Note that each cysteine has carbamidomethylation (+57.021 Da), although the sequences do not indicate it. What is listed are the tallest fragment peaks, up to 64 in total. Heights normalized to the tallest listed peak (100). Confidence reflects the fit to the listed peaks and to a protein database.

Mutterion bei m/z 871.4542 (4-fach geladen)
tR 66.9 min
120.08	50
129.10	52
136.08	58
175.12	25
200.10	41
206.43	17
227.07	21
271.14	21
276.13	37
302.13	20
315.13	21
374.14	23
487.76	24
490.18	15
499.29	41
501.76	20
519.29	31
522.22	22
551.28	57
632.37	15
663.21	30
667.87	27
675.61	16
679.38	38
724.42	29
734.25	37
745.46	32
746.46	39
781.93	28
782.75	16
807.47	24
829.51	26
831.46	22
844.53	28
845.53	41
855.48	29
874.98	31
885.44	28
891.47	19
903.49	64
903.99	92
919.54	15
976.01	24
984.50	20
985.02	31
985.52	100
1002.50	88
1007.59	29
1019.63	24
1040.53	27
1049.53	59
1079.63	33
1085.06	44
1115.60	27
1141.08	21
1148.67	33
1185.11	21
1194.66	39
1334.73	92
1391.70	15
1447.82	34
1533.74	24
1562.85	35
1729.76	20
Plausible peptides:
  IKATSEDGTVIAQAEYGSVDIGEEVLKKGFAEK [very strong]
Modified residues: none
Calculated monoisotopic mass: 3481.7828 Da
Precursor error: +1.4 ppm
From protein: Serine/threonine-protein kinase 31 (STK31, Q9BXU1)
Organism: Homo sapiens
Measured neutral mass: 3481.788 Da
Marked peaks:
551.28: y5
679.38: y6
807.47: y7
1019.63: y9
1148.67: y10
1334.73: y12
667.87: y12++
1447.82: y13
724.42: y13++
1562.85: y14
781.93: y14++
831.46: y15++
874.98: y16++
903.49: y17++
985.02: y18++
1049.53: y19++
1085.06: y20++
1002.50: b10
501.76: b10++
1115.60: b11
129.10: y1-H2O
976.01: y18-H2O++
1040.53: y19-H2O++
885.44: b9-H2O
984.50: b10-H2O
200.10: internal-AQ
271.14: internal-AQA
276.13: internal-GFA
302.13: internal-SVD
120.08: imm F
136.08: imm Y
903.99: y17++ isotope

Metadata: The analysed material came from Homo sapiens. Sample conditions: clinical group: histologically normal; time: fetal; material: ovary; extract: basic reversed-phase peptide fractionation; method: basic reversed-phase fractionation, LTQ Orbitrap Elite; fraction: 12. Digestion enzyme: trypsin. Method used for fragmentation: HCD.